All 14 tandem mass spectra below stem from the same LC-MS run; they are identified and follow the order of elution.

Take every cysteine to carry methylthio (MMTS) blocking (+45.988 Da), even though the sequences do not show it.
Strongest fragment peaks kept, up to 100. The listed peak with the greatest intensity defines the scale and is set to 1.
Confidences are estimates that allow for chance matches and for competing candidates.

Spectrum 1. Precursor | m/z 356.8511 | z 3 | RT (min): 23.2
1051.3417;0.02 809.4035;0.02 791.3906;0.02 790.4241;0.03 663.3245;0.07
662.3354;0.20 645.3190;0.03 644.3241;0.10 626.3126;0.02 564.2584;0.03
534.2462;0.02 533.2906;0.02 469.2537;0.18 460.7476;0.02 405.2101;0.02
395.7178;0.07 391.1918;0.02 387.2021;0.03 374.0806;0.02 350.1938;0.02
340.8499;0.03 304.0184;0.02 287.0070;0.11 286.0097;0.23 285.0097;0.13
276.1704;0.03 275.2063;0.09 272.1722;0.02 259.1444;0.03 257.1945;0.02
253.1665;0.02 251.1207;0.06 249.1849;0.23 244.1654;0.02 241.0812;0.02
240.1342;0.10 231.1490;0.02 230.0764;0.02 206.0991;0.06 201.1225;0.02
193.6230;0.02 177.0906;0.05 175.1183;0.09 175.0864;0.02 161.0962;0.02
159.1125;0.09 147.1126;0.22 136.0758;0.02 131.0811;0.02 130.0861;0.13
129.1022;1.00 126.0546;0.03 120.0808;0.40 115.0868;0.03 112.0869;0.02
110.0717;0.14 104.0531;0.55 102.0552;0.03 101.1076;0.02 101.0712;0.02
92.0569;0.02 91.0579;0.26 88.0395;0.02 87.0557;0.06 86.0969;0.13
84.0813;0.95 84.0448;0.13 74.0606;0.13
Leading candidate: MFKEEEKK, probability 99%
Identified fragments: y1++ 74.06, immonium E-H2O 84.04, immonium K-NH3 84.08, immonium K 101.11, immonium E 102.06, immonium M 104.05, immonium F 120.08, y1-H2O+ 129.10, y1-NH3+ 130.09, y1+ 147.11, y3-H2O++ 193.62, a2+ 251.12, y2-H2O+ 257.19, y2+ 275.21, y6-NH3++ 387.20, y6++ 395.72, int FKE 405.21, y7-NH3++ 460.75, y7++ 469.25, y4+ 533.29, y5-H2O+ 644.32, y5-NH3+ 645.32, y5+ 662.34, y6+ 790.42

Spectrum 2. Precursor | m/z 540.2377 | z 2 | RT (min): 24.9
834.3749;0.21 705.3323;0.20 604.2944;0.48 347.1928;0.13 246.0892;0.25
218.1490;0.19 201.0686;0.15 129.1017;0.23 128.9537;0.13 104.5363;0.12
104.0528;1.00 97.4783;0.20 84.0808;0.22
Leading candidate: MNETGEAEAK, probability 99%
Identified fragments: immonium K-NH3 84.08, immonium M 104.05, y1-H2O+ 129.10, y2+ 218.15, b2+ 246.09, y3+ 347.19, y6+ 604.29, y7+ 705.33, y8+ 834.37

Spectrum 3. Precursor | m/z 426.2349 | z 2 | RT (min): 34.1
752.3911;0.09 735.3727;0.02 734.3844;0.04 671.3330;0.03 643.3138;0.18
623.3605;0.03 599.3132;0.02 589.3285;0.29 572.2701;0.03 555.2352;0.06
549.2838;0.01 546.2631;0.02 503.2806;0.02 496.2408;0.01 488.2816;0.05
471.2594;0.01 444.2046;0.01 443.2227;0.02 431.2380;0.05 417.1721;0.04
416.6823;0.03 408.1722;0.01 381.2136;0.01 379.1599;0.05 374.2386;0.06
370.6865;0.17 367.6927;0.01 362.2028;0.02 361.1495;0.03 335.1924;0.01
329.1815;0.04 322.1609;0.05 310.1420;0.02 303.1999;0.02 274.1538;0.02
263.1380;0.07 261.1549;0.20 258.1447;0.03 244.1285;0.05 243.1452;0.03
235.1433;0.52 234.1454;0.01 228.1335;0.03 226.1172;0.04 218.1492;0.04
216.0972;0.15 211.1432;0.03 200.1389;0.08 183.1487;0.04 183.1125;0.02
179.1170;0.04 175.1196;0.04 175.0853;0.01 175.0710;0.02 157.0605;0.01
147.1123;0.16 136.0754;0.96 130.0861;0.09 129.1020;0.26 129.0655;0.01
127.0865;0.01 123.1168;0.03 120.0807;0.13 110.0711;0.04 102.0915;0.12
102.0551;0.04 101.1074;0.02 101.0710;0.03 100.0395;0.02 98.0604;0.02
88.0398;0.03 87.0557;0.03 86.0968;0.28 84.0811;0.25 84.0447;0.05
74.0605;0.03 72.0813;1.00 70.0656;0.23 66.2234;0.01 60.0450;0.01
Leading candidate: VYTNINK, probability 99%
Identified fragments: immonium V 72.08, immonium T 74.06, immonium K-NH3 84.08, immonium L/I 86.10, immonium N 87.06, immonium K 101.11, y1-H2O+ 129.10, y1-NH3+ 130.09, immonium Y 136.08, y1+ 147.11, int NI-CO 200.14, int TN 216.10, int NI 228.13, a2+ 235.14, y2-H2O+ 243.15, y2-NH3+ 244.13, y2+ 261.15, b2+ 263.14, int TNI 329.18, int YTN-H2O 361.15, y6-H2O++ 367.69, y3+ 374.24, int YTN 379.16, int TNIN 443.22, y4-NH3+ 471.26, y4+ 488.28, y5+ 589.33, y6-H2O+ 734.38, y6+ 752.39

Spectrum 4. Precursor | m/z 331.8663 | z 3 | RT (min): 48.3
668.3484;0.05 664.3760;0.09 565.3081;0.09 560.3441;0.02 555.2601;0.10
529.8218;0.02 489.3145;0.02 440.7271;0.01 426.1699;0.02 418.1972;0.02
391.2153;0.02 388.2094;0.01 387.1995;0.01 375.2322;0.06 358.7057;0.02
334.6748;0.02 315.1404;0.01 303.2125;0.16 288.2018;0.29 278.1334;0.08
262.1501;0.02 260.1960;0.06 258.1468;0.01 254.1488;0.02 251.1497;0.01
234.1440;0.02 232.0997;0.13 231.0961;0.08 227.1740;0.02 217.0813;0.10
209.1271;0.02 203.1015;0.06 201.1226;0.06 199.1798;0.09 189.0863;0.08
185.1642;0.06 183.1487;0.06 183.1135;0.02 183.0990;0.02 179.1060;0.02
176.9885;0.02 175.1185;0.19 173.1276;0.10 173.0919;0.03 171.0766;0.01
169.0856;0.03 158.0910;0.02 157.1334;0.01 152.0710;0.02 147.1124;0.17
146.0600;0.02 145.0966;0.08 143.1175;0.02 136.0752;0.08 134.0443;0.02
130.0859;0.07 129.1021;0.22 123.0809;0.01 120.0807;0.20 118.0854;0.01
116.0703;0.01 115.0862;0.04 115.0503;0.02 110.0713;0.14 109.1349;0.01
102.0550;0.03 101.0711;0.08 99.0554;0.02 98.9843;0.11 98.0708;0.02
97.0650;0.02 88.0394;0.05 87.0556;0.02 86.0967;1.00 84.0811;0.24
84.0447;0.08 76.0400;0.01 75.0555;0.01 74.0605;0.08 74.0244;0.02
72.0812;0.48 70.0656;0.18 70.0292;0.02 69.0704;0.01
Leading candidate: VILLHNER, probability 95%
Identified fragments: immonium V 72.08, immonium E-H2O 84.04, immonium L/I 86.10, immonium N 87.06, immonium E 102.06, immonium H 110.07, y1-NH3+ 158.09, y1+ 175.12, a2+ 185.16, y4++ 278.13, y5++ 334.67, y6++ 391.22, y3+ 418.20, y4+ 555.26, y5+ 668.35

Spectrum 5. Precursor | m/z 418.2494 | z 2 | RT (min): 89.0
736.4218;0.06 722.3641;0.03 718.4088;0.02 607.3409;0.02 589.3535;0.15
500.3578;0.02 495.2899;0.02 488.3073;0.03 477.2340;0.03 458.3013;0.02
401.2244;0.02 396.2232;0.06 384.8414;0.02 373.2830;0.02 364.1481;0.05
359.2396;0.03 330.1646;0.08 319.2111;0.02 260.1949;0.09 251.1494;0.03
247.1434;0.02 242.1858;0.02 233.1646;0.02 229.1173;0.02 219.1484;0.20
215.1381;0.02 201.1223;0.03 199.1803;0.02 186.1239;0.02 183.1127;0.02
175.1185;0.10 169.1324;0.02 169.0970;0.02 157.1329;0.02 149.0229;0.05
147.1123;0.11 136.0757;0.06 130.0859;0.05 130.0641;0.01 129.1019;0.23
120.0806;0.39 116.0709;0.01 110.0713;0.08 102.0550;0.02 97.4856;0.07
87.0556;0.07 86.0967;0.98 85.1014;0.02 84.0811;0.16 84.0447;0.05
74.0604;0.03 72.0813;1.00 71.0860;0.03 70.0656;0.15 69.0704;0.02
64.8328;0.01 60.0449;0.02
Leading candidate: VFTDIIK, probability 99%
Identified fragments: immonium V 72.08, immonium T 74.06, immonium K-NH3 84.08, immonium L/I 86.10, immonium F 120.08, y1-H2O+ 129.10, y1-NH3+ 130.09, y1+ 147.11, int DI-CO 201.12, a2+ 219.15, int DI 229.12, y2-H2O+ 242.19, b2+ 247.14, y2+ 260.19, int TDI 330.16, int FTD 364.15, y3+ 373.28, int FTDI 477.23, y4+ 488.31, y5+ 589.35, y6-H2O+ 718.41, y6+ 736.42

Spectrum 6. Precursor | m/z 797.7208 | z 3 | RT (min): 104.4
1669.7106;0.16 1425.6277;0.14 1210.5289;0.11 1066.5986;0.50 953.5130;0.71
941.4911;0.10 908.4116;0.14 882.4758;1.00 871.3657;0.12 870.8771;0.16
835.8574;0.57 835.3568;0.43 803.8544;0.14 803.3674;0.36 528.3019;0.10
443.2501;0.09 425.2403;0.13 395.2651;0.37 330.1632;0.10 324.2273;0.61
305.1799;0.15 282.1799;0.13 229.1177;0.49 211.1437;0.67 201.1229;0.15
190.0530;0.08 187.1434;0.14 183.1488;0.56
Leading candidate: LDVPLLAPM(+15.99)SQSNTHESSYASK, probability 90%
Identified fragments: a2+ 201.12, b2+ 229.12, int LAP 282.18, y3+ 305.18, int PLL 324.23, int PLLA 395.27, b4+ 425.24, y15++ 835.36, y15++ isotope 835.86, y16++ 870.88, y8+ 908.41, y11+ 1210.53, y13+ 1425.63, y15+ 1669.71

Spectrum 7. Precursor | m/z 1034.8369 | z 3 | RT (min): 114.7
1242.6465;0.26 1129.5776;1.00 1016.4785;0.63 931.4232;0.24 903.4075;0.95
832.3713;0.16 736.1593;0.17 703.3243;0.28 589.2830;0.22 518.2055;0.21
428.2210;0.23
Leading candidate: RGVDKDGNVGNFNETEQILLAENPESEK, probability 90%
Identified fragments: b4+ 428.22, y5+ 589.28, y6+ 703.32, y7+ 832.37, y8+ 903.41, y9+ 1016.48, y10+ 1129.58, y11+ 1242.65

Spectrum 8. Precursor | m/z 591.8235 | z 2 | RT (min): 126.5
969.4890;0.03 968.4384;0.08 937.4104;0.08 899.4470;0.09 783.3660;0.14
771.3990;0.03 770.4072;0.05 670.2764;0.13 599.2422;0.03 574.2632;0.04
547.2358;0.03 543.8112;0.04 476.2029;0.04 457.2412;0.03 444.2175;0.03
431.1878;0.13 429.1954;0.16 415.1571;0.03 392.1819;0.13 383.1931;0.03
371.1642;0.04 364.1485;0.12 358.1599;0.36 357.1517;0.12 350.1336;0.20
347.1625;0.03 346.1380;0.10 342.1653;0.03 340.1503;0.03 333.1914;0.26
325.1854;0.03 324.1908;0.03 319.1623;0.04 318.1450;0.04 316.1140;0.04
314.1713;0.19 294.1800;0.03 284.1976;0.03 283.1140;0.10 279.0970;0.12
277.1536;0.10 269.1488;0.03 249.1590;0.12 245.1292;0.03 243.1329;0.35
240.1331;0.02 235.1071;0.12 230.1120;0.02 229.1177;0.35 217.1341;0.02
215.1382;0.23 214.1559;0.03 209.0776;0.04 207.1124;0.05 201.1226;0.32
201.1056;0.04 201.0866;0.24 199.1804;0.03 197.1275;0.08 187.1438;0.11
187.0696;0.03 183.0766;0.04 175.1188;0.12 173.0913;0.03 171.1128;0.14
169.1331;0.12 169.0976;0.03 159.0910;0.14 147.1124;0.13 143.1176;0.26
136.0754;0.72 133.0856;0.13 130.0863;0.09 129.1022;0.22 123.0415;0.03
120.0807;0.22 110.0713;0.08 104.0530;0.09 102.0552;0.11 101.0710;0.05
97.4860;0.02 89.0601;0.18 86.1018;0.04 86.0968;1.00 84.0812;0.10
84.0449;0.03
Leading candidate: AVIEAIEYFK, probability 99%
Identified fragments: immonium E-H2O 84.04, immonium K-NH3 84.08, immonium L/I 86.10, immonium E 102.06, immonium F 120.08, y1-H2O+ 129.10, y1-NH3+ 130.09, immonium Y 136.08, a2+ 143.12, y1+ 147.11, b2+ 171.11, y2-NH3+ 277.15, b3+ 284.20, y2+ 294.18, int IEA 314.17, y3+ 457.24, y6+ 770.41, y7+ 899.45

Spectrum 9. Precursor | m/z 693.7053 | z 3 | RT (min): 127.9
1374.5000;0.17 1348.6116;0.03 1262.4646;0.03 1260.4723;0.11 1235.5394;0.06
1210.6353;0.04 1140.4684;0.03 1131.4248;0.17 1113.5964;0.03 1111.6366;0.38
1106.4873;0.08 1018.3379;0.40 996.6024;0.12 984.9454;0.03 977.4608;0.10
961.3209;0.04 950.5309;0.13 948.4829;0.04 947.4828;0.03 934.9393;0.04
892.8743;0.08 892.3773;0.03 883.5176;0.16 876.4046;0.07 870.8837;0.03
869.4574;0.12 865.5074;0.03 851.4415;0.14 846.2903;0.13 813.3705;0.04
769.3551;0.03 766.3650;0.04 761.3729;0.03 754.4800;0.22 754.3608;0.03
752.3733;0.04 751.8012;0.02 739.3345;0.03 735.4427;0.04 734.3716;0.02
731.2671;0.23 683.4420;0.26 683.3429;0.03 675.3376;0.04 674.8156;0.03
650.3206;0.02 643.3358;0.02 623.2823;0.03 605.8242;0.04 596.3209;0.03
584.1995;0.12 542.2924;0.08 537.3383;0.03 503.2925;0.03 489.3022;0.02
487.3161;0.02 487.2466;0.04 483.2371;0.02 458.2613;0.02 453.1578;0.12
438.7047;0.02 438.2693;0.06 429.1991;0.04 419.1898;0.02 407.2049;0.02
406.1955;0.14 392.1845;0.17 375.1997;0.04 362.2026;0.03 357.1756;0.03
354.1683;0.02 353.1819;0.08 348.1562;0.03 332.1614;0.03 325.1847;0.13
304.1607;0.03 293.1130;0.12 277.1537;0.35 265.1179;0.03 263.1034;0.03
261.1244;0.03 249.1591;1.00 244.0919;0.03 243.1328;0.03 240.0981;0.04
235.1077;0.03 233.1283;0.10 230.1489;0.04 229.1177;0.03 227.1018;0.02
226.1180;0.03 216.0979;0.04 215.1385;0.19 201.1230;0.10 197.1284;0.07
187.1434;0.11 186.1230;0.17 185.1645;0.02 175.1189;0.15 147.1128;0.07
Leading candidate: VM(+15.99)VHLSSVPYSQFVQITK, probability 90%
Identified fragments: y1+ 147.11, y2-H2O+ 230.15, b4+ 483.24, y4+ 489.30, b5+ 596.32, y10++ 605.82, b6+ 683.34, y6+ 735.44, b7-H2O+ 752.37, b8-H2O+ 851.44, b8+ 869.46, b9-H2O+ 948.48, y8+ 950.53, y9+ 1113.60, y10+ 1210.64
Likely also present: IYEIGKNELGDDFMCER, 3+, precursor 693.31. Ions: y1+ 175.12, b2+ 277.15, y2+ 304.16, b3+ 406.20, y3+ 453.16, y4+ 584.20, y5+ 731.27, y6+ 846.29, b8+ 947.48, y7+ 961.32, y8+ 1018.34, y9+ 1131.42, y10+ 1260.47

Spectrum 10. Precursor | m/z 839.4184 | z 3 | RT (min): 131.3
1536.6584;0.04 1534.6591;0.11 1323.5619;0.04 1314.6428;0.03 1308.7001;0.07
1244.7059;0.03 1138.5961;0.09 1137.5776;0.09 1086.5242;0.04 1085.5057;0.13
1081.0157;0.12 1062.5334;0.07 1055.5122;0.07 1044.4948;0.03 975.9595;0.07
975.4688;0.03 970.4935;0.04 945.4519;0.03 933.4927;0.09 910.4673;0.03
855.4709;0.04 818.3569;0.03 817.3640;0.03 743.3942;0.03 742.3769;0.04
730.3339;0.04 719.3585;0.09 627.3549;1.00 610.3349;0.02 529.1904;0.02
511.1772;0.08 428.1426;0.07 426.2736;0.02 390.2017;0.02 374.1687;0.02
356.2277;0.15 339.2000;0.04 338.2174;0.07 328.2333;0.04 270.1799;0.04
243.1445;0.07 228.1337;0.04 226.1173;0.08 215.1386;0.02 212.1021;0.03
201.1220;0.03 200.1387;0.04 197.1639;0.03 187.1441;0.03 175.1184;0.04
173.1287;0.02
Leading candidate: KNIPNPFEDFTKDDIDPGAINR, probability 99%
Identified fragments: y1+ 175.12, int NI-CO 200.14, int PN 212.10, b2-NH3+ 226.12, int NI 228.13, b2+ 243.14, a3+ 328.23, b3-H2O+ 338.22, b3-NH3+ 339.20, b3+ 356.23, int PFE 374.17, y6-NH3+ 610.33, y6+ 627.35, y7+ 742.38, y8+ 855.47, b16++ 945.45, y9+ 970.49, y17++ 975.47, b9+ 1055.51, y19++ 1081.02, y10+ 1085.51, y20++ 1137.58, y12+ 1314.64

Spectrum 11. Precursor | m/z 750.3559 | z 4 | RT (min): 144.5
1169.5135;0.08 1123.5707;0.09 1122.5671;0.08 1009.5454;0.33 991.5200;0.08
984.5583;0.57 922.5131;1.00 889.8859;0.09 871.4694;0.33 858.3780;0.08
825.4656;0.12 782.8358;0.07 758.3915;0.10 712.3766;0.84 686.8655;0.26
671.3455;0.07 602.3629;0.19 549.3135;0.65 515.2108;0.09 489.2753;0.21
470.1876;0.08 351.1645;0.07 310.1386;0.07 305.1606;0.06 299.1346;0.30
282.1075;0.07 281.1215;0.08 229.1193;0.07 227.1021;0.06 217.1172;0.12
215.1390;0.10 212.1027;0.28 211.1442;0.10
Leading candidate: DLSHM(+15.99)VGHFQTM(+15.99)FTNPNSPLYGAVFR, probability 90%
Identified fragments: int PL 211.14, int NP 212.10, b2+ 229.12, int PNS-H2O 281.12, int PNS 299.13, y2-NH3+ 305.16, y5+ 549.31, y6+ 712.38, y7+ 825.47, b15++ 889.89, y8+ 922.51, y9+ 1009.55

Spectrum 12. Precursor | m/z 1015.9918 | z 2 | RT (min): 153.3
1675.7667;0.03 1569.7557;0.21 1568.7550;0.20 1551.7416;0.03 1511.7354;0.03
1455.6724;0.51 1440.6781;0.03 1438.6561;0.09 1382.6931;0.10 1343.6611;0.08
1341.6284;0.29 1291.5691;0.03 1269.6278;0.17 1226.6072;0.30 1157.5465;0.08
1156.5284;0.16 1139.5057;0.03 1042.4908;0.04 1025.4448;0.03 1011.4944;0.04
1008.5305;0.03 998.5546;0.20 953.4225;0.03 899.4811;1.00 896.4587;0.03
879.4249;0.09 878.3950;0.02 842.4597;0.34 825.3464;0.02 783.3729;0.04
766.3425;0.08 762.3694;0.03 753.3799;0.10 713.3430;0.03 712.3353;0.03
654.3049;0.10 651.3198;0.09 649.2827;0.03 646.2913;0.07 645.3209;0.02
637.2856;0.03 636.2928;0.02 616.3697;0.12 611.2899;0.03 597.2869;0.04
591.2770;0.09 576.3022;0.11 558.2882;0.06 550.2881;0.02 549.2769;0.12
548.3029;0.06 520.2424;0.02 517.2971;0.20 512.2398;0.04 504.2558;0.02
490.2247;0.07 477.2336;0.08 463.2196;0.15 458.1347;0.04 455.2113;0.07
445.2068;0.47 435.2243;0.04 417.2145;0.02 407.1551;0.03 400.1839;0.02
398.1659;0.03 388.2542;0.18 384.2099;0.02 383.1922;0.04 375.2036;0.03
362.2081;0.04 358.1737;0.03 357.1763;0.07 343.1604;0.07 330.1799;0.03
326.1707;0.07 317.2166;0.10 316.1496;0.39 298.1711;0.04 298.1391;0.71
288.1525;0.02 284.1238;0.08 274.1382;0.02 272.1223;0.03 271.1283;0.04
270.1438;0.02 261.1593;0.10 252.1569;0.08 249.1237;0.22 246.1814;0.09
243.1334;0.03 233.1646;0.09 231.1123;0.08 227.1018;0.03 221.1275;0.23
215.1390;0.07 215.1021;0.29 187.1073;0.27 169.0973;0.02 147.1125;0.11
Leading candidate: LENYEILNYIDFNSQR, probability 90%
Identified fragments: a2+ 215.14, b2+ 243.13, b3+ 357.18, y4+ 504.26, b4+ 520.24, b5+ 649.28, y5+ 651.32, b6+ 762.37, y6+ 766.34, y7+ 879.42, y8+ 1042.49, y9-NH3+ 1139.51, y9+ 1156.53, y10+ 1269.63, y11+ 1382.69, y12+ 1511.74

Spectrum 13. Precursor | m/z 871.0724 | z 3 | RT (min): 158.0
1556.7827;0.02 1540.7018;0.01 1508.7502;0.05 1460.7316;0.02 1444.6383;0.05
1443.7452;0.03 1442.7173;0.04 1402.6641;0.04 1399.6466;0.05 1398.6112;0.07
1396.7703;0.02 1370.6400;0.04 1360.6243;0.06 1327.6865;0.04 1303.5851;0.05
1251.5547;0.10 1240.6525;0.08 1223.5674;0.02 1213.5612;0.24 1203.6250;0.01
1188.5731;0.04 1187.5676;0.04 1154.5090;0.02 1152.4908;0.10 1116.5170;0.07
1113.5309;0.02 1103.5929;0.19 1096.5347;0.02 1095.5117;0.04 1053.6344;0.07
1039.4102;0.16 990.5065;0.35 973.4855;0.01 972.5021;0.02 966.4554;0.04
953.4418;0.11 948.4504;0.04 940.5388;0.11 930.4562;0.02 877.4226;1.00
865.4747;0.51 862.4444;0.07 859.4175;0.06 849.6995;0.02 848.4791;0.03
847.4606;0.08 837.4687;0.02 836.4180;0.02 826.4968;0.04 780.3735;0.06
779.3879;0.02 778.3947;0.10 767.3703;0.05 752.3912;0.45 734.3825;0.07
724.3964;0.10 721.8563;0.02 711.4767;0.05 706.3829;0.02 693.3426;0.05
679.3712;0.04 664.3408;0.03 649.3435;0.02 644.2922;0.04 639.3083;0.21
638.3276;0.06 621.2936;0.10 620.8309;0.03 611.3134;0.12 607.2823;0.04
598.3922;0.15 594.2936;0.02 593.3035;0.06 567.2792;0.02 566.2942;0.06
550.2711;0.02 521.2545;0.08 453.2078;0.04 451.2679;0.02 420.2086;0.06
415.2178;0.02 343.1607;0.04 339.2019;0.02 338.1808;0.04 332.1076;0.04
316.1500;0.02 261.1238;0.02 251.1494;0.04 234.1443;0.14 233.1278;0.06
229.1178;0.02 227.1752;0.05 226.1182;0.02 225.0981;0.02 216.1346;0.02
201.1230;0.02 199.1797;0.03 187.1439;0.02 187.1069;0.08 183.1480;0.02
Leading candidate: SYSRDEWDIVFPYWESYNVR, probability 90%
Identified fragments: y9++ 607.28, y5-NH3+ 621.29, y5+ 638.33, y6+ 767.37, y7+ 953.44, b8+ 1039.41, y8+ 1116.52, b9+ 1152.49, y9+ 1213.56, a10+ 1223.57, b10+ 1251.55, y10+ 1360.62, a11+ 1370.64, b11+ 1398.61

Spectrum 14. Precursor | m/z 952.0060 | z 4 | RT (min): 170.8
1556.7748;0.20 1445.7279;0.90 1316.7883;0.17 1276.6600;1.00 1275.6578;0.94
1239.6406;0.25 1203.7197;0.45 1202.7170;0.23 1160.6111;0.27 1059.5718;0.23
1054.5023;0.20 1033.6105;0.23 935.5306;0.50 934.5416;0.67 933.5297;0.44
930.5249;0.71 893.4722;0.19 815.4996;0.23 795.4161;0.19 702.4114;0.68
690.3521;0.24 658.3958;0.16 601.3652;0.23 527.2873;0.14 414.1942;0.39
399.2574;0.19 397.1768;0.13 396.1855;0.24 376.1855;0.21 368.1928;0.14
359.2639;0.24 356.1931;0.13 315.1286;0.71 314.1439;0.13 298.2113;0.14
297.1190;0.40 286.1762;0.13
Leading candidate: ENAVLYKPTFLANQITLALMQGLDTEDLTNQLVK, probability 90%
Identified fragments: int TLA 286.18, b3-H2O+ 297.12, int LAL 298.21, int ANQ 314.14, b3+ 315.13, int NQI 356.19, y3+ 359.26, b4-H2O+ 396.19, b4-NH3+ 397.18, int ITLA 399.26, b4+ 414.19, b5+ 527.29, y5+ 601.37, b6+ 690.35, y6+ 702.41, b14++ 795.42, y7+ 815.50, b16-H2O++ 893.47, y8+ 930.52, y9+ 1059.57, y10+ 1160.61, y11+ 1275.66, y11+ isotope 1276.66, y13+ 1445.73, y14-NH3+ 1556.77

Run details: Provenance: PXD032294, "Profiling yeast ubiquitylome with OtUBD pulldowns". The sample under study is from Saccharomyces cerevisiae. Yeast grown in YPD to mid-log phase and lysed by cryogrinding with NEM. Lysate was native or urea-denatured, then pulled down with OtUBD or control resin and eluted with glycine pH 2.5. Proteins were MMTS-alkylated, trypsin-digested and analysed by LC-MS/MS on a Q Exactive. The peptides result from digestion with trypsin. MS used: Q Exactive.